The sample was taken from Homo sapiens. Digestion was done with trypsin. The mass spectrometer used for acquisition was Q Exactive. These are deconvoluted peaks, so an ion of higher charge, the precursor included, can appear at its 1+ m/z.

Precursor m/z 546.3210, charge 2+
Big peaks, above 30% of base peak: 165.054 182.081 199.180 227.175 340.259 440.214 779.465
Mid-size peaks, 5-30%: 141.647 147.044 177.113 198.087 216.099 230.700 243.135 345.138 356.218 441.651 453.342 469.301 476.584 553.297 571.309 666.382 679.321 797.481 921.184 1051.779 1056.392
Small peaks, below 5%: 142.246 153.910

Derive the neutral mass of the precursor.
The value is 1090.627 Da, the product of (m/z − 1.00728) and 2.

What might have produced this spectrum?
  LIILENTIY, 99%

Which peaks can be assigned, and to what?
182.081  y1
198.087  internal NT-18
199.180  a2
216.099  internal NT
227.175  b2
243.135  internal LE
340.259  b3
345.138  internal ENT
356.218  internal ILE
453.342  b4
469.301  internal IILE
779.465  b7-18
797.481  b7

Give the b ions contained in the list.
b2, b3, b4 and b7.